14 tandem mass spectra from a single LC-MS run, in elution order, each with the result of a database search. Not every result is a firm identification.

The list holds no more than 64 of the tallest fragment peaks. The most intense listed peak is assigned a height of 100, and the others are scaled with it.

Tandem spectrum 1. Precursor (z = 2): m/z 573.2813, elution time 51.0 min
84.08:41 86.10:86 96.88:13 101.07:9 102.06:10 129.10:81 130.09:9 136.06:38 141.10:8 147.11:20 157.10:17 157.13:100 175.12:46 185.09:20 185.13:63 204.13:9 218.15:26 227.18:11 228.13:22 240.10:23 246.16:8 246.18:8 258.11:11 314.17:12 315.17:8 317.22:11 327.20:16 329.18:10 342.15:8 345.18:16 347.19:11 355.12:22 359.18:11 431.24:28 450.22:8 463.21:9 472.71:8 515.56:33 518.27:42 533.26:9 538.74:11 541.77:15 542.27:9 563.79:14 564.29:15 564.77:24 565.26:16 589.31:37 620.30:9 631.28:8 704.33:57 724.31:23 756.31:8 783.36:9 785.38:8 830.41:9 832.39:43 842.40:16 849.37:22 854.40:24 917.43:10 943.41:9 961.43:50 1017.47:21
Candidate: AIEQDASGQAR, confident
Chemical formula: C45H76N16O19
Peptide ends: one end was not made by the enzyme
Peaks accounted for:
imm(L/I) 86.10
imm(Q) 101.07
imm(E) 102.06
a2 157.13
y1 175.12
b2 185.13
int EQ-H2O 240.10
y2 246.16
int EQ 258.11
b3 314.17
y4 431.24
y9-NH3^2 472.71
y5 518.27
parent-NH3^2 564.77
y6 589.31
y7 704.33
y8 832.39
y9 961.43

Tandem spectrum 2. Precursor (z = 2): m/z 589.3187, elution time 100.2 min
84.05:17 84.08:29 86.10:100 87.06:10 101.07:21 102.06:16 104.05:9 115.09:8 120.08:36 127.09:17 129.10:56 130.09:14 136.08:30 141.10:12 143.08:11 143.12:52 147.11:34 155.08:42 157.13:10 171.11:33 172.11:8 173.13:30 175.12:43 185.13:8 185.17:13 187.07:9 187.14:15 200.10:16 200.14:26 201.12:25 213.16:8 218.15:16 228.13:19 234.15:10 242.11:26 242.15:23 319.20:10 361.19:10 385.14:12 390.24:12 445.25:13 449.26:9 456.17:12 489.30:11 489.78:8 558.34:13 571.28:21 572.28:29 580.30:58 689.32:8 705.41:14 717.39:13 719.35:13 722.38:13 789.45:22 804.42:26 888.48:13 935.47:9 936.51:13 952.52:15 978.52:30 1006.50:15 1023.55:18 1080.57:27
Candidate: PGSFSNVVATAK, fairly confident
Chemical formula: C52H84N14O17
Peptide ends: one end was not made by the enzyme
Peaks accounted for:
imm(K-NH3) 84.08
imm(N) 87.06
imm(F) 120.08
a2 127.09
y1-H2O 129.10
y1-NH3 130.09
y1 147.11
b2 155.08
y2-H2O 200.14
y2-NH3 201.12
y2 218.15
b3 242.11
y3 319.20
y4 390.24
y5 489.30
parent-H2O^2 580.30
b7 689.32
y8 789.45
y9 936.51
y10 1023.55
y11 1080.57

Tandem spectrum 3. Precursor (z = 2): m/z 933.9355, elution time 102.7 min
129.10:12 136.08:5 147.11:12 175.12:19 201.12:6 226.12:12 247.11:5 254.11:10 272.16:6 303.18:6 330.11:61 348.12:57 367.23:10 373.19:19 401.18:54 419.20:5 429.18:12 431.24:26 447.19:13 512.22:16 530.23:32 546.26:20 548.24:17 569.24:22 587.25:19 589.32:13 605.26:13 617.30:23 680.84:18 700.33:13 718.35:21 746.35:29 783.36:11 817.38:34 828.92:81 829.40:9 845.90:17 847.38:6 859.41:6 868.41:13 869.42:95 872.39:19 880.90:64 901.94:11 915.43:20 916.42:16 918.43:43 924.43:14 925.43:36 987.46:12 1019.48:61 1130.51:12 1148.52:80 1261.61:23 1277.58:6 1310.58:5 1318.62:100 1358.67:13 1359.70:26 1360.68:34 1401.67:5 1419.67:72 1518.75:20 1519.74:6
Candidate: EAM(+15.99)VTGLETTAEADQQR isolated at M+1, confident
Chemical formula: C74H124N22O32S
Peaks accounted for:
y1 175.12
int VT 201.12
int M(+15.99)V 247.11
int TGL 272.16
y2 303.18
b3-H2O 330.11
b3 348.12
a4 419.20
b4-H2O 429.18
y3 431.24
b4 447.19
b5-H2O 530.23
y4 546.26
b5 548.24
b6-H2O 587.25
b6 605.26
y5 617.30
b7-H2O 700.33
b7 718.35
y6 746.35
y7 817.38
b8 847.38
y8 918.43
parent-H2O^2 924.43
y9 1019.48
y10-H2O 1130.51
y10 1148.52
y11 1261.61
y12 1318.62
y13-H2O 1401.67
y13 1419.67
y14 1518.75

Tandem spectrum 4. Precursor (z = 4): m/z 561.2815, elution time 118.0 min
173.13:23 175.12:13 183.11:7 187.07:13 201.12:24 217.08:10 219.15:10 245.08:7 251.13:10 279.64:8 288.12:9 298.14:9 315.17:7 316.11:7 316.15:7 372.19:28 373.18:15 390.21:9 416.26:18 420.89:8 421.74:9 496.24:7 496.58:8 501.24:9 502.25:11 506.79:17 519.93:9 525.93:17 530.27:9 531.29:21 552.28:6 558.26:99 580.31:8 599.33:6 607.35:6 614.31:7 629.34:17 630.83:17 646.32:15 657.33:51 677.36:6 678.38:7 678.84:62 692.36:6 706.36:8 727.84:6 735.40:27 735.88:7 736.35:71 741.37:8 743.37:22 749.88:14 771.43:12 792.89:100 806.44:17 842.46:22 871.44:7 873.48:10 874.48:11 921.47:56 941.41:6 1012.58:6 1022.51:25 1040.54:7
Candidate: RSEQGVLDC(+57.02)RPISPDDLQR isolated at M+1, confident
Chemical formula: C91H153N31O33S
Peaks accounted for:
int IS-CO 173.13
y1 175.12
int IS-H2O 183.11
int IS 201.12
int SE 217.08
b4^2 251.13
b5^2 279.64
y6^2 372.19
b3 373.18
y3 416.26
b4 501.24
b4+i 502.25
a5 530.27
y4 531.29
b5 558.26
a6 629.34
y5 646.32
b6 657.33
y11^2 678.84
b12^2 706.36
y12-NH3^2 727.84
y12^2 736.35
b13-NH3^2 741.37
y6 743.37
b13^2 749.88
y13^2 792.89
y9 1040.54

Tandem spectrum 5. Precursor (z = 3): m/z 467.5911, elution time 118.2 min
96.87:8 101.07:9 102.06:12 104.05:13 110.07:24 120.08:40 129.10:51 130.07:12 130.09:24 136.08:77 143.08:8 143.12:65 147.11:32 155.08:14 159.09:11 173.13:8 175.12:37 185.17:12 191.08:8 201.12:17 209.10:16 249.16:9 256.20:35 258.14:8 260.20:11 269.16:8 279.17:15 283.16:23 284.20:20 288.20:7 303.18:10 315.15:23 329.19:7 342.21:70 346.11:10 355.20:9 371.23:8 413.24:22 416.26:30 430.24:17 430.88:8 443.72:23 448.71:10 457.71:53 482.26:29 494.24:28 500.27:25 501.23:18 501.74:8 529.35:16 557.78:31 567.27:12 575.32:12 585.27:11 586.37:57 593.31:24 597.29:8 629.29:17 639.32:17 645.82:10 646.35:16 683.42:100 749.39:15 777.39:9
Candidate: (+57.02)-LIESM(+15.99)APGIIQR, leaning
Peaks accounted for:
imm(Q) 101.07
imm(E) 102.06
imm(M) 104.05
a1 143.12
y1 175.12
a2 256.20
b2 284.20
y2 303.18
y6^2 342.21
b3 413.24
y3 416.26
b4-H2O 482.26
b4 500.27
y5 586.37
b5-H2O 629.29
y6 683.42

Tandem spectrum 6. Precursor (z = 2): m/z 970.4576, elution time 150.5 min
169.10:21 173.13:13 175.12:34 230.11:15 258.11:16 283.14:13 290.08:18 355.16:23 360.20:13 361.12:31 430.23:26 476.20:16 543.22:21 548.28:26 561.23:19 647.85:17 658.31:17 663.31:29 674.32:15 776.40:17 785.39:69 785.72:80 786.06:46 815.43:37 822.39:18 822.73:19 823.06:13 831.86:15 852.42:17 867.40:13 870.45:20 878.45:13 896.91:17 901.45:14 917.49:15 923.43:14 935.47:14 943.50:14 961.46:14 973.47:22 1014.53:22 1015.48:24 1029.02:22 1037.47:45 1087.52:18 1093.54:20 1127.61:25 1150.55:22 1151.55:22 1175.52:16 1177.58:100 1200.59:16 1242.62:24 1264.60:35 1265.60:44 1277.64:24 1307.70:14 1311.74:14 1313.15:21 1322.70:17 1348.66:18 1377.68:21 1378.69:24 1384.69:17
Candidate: SIC(+57.02)EALNINM(+15.99)IDSTGGAR isolated at M+2, confident
Chemical formula: C77H132N24O30S2
Peaks accounted for:
a2 173.13
y1 175.12
y4 360.20
int C(+57.02)EA 361.12
b5-H2O 543.22
y6 548.28
b5 561.23
y7 663.31
b6 674.32
y8 776.40
b8 901.45
y9 923.43
y10-CH4SO 973.47
b9 1015.48
y10 1037.47
y11 1150.55
y11+i 1151.55
y12-CH4SO 1200.59
y12 1264.60
y12+i 1265.60
y13 1377.68
y13+i 1378.69

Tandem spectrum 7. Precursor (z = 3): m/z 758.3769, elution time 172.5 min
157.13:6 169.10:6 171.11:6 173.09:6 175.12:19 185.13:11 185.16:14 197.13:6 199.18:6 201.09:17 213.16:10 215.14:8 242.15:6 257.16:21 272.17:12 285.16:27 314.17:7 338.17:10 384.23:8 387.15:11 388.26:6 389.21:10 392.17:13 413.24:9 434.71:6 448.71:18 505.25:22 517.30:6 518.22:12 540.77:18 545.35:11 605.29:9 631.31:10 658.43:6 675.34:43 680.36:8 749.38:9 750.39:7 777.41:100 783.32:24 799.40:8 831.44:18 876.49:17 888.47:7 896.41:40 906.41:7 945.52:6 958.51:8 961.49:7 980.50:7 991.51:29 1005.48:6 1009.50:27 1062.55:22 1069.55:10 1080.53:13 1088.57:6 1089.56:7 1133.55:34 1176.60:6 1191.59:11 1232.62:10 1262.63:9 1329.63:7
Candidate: MPGHM(+15.99)NVLLAEADVPYEQLK isolated at M+2, tentative; or M(+15.99)PGHMNVLLAEADVPYEQLK isolated at M+2, doubtful; or MP(+15.99)GHMNVLLAEADVPYEQLK isolated at M+2, doubtful
Positional isomers that this scan does not fully resolve.
Peaks accounted for for the leading candidate:
int LA-CO 157.13
int AE-CO 173.09
int LA 185.13
int VL-CO 185.16
int VP 197.13
int AE 201.09
int VL 213.16
int QL 242.15
int LAE 314.17
int AEAD 387.15
y3 388.26
y6^2 389.21
b7^2 392.17
b8^2 448.71
b9^2 505.25
y4 517.30
int PYEQ 518.22
b10^2 540.77
b11^2 605.29
int PYEQL 631.31
y5 680.36
y6 777.41
b7 783.32
y7 876.49
b8 896.41
y8 991.51
b9 1009.50
y9 1062.55
b10 1080.53
y10 1191.59
y11 1262.63

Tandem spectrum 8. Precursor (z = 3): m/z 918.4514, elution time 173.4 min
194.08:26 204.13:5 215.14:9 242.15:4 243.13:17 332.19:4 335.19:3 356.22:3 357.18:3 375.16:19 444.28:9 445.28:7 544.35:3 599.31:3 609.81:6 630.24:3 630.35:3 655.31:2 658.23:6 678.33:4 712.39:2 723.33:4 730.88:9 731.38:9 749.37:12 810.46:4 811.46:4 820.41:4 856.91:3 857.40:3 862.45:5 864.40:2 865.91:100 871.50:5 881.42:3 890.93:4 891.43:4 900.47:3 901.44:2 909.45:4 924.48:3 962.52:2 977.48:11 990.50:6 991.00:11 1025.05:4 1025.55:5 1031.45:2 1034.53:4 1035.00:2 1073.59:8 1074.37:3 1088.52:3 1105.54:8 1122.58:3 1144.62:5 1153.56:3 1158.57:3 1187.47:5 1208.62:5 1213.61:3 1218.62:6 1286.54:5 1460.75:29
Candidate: APMFN(+0.98)ADRVNAEQVSSYGALADPSLK isolated at M+1, doubtful; or APMFNADRVN(+0.98)AEQVSSYGALADPSLK isolated at M+1, doubtful; or APMFNADRVNAEQ(+0.98)VSSYGALADPSLK isolated at M+1, doubtful
Peaks accounted for for the leading candidate:
y4 444.28
y6 630.35
b13^2 723.33
y9 871.50
y10 1034.53
b21-H2O^2 1088.52
y22^2 1153.56
y12 1208.62

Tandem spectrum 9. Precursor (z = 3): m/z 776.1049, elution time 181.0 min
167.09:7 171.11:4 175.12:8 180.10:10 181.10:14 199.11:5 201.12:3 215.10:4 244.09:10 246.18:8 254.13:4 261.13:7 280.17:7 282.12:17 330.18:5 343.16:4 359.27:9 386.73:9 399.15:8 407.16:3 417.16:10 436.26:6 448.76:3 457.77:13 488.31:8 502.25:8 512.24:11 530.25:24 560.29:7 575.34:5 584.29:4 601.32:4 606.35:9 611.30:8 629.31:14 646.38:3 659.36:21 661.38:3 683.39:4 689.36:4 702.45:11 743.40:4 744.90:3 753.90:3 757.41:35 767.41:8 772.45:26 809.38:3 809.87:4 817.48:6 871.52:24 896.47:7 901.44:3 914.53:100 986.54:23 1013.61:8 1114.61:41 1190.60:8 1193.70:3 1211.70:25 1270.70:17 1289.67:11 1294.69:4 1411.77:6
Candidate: RFQQVLVDQPTVPDTISILR isolated at M+1, confident
Chemical formula: C104H173N29O31
Peaks accounted for:
int PT-CO 171.11
y1 175.12
int PT-H2O 181.10
int PT 199.11
int TV 201.12
int VD 215.10
int DQ 244.09
b5^2 330.18
int VDQ 343.16
b6^2 386.73
b7^2 436.26
y8-H2O^2 448.76
y8^2 457.77
y4 488.31
b4 560.29
y11^2 606.35
int PTVPDT 611.30
b5 659.36
y12-H2O^2 661.38
y6 702.45
b6 772.45
y7 817.48
b7 871.52
y8 914.53
b8 986.54
y9 1013.61
b9 1114.61
y11 1211.70
b11-H2O 1294.69
b12 1411.77

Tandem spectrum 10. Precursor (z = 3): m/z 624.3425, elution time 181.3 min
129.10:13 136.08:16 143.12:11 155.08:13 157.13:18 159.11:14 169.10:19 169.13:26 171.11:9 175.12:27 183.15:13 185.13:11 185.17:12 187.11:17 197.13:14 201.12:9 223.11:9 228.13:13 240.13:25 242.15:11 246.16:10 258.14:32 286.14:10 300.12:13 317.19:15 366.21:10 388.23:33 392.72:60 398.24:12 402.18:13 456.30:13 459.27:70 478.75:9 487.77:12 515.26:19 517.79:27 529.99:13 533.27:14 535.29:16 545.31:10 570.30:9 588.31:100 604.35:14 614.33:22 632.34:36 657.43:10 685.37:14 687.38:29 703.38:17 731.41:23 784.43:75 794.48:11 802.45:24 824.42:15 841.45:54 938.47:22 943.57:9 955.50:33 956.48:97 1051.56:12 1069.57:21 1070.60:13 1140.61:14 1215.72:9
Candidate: VSAFGGIVAIN(+0.98)GPVEAAAAR, confident
Chemical formula: C83H135N23O26
Peaks accounted for:
int GI-CO 143.12
int GP 155.08
int AI-CO 157.13
a2 159.11
b2-H2O 169.10
int PV-CO 169.13
int GI 171.11
y1 175.12
int AI 185.13
b2 187.11
int PV 197.13
int GGI 228.13
b3-H2O 240.13
y2 246.16
b3 258.14
int IN(+0.98)G 286.14
y3 317.19
y4 388.23
y8^2 392.72
y5 459.27
y10^2 478.75
y11^2 535.29
y6-H2O 570.30
y6 588.31
a7 604.35
b7-H2O 614.33
b7 632.34
y7 687.38
b8 731.41
y8 784.43
b9 802.45
y9-NH3 824.42
y9 841.45
y10-H2O 938.47
y10 956.48
y11-H2O 1051.56
y11 1069.57
y12 1140.61

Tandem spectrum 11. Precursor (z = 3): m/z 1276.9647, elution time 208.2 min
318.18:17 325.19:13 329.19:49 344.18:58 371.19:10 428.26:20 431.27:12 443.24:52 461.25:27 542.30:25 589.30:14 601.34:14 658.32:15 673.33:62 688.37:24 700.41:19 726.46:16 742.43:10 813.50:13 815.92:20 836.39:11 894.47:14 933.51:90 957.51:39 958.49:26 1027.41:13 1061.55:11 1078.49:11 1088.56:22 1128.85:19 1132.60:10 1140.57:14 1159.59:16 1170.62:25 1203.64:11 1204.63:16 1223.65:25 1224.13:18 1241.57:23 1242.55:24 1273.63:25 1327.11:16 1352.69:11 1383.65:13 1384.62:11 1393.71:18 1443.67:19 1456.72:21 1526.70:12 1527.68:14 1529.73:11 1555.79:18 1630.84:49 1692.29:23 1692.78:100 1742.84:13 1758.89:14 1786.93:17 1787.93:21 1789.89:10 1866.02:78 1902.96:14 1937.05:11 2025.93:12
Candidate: VIPVQYIN(+0.98)GNAPANC(+57.02)DQGGVQPFLNAMGGTTVVNPGR isolated at M+2, leaning; or VIPVQYINGN(+0.98)APANC(+57.02)DQGGVQPFLNAMGGTTVVNPGR isolated at M+2, doubtful
Peaks accounted for for the leading candidate:
int PVQ 325.19
y3 329.19
y4 443.24
y5 542.30
int PVQYI 601.34
b6 700.41
y7 742.43
b7 813.50
y16^2 815.92
y10 957.51
y11 1088.56
y12 1159.59
b11 1170.62
y13 1273.63
y16 1630.84
y17 1758.89

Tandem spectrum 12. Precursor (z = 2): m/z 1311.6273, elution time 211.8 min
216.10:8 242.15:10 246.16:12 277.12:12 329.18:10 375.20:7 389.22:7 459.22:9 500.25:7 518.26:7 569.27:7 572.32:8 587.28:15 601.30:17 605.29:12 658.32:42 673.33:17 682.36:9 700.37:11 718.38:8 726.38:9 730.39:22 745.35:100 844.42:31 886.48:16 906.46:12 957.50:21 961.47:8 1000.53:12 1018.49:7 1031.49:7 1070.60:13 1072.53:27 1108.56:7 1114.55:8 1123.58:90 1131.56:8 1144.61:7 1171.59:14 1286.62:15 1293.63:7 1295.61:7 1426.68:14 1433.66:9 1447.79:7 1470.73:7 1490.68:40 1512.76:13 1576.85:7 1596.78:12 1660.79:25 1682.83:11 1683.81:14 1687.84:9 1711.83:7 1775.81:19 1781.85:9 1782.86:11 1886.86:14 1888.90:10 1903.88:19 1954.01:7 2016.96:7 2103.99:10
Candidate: EFLQSIQDGLGM(+15.99)DVDLVSGPEEAR isolated at M+1, confident
Chemical formula: C111H177N29O42S
Peaks accounted for:
int QS 216.10
int LQ 242.15
y2 246.16
b2 277.12
int LQS 329.18
y3 375.20
int FLQ 389.22
b4-H2O 500.25
b4 518.26
b5-H2O 587.28
y5 601.30
b5 605.29
y6 658.32
b6-H2O 700.37
b6 718.38
y7 745.35
y8 844.42
y9 957.50
b8 961.47
b9 1018.49
y10 1072.53
b10-NH3 1114.55
b10 1131.56
y11 1171.59
y12 1286.62
y14-CH4SO 1426.68
y13 1433.66
y14 1490.68
y16-CH4SO 1596.78
y16 1660.79
y17 1775.81
y18-NH3 1886.86
y18 1903.88
y19 2016.96
y20 2103.99

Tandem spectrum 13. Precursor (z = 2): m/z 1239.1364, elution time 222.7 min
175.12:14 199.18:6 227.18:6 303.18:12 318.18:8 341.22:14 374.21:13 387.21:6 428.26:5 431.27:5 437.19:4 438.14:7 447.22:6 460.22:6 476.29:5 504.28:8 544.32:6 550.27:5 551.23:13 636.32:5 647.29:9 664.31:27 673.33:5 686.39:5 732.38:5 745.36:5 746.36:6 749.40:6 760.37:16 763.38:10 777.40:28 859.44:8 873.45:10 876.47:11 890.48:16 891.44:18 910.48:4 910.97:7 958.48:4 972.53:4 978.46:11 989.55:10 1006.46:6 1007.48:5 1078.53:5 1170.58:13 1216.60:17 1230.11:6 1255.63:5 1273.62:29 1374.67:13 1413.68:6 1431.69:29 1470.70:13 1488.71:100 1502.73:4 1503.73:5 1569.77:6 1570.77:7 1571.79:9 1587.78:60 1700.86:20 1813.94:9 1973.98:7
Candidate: LINYC(+57.02)LIVGGTGPLDEW(+31.99)GIAGAR, fairly confident
Chemical formula: C110H173N29O34S
Peaks accounted for:
y1 175.12
a2 199.18
b2 227.18
y3 303.18
b3 341.22
y4 374.21
int C(+57.02)LI 387.21
int YC(+57.02)L 437.19
int NYC(+57.02) 438.14
int W(+31.99)GIA 460.22
a4 476.29
b4 504.28
y6 544.32
int YC(+57.02)LI 550.27
int INYC(+57.02) 551.23
a5 636.32
b5-NH3 647.29
b5 664.31
y7-NH3 745.36
a6 749.40
b6-NH3 760.37
b6 777.40
b7-NH3 873.45
b7 890.48
y8 891.44
b8-NH3 972.53
b8 989.55
y9 1006.46
y11 1216.60
y12 1273.62
y13 1374.67
y14-H2O 1413.68
y14 1431.69
y15-H2O 1470.70
y15 1488.71
y16 1587.78
y17 1700.86
y18 1813.94
y19 1973.98

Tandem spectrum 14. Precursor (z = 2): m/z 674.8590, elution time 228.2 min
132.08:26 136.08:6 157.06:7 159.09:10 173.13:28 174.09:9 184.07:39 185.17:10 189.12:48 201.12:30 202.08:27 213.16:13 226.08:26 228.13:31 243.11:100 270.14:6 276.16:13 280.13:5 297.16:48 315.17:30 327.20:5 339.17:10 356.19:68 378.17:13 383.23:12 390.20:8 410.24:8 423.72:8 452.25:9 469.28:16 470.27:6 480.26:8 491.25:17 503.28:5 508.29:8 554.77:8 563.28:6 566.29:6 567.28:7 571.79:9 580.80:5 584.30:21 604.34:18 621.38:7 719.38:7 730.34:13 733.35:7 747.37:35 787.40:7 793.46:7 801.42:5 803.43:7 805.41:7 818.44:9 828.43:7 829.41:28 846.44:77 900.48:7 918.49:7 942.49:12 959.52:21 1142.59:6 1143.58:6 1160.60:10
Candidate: NQLLDYVINSLG, confident
Chemical formula: C60H97N15O20
Peptide ends: one end was not made by the enzyme
Peaks accounted for:
imm(Y) 136.08
int SL-CO 173.13
int NS-CO 174.09
int NS-H2O 184.07
int VI-CO 185.17
y2 189.12
int SL 201.12
int NS 202.08
int VI 213.16
b2-NH3 226.08
int IN 228.13
b2 243.11
y3 276.16
int INS-H2O 297.16
int INS 315.17
int VIN 327.20
b3-NH3 339.17
b3 356.19
int DYV 378.17
y4 390.20
b4-NH3 452.25
b4 469.28
int LDYV 491.25
y5 503.28
b5-H2O 566.29
b5-NH3 567.28
b5 584.30
a6 719.38
b6-NH3 730.34
b6 747.37
a7 818.44
b7-H2O 828.43
b7-NH3 829.41
b7 846.44
b8-NH3 942.49
b8 959.52
b10-H2O 1142.59
b10-NH3 1143.58
b10 1160.60

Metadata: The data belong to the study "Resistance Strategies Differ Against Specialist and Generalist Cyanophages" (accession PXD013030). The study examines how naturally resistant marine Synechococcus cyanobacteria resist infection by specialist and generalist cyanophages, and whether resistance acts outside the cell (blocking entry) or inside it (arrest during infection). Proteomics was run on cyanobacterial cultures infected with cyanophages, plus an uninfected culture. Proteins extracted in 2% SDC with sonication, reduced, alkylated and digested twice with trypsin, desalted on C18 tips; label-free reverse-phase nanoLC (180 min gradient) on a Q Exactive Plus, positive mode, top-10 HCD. Experimental condition: organism: Synechococcus; treatment: cyanophage infection. The protease here was trypsin. Tandem mass spectra were obtained by HCD.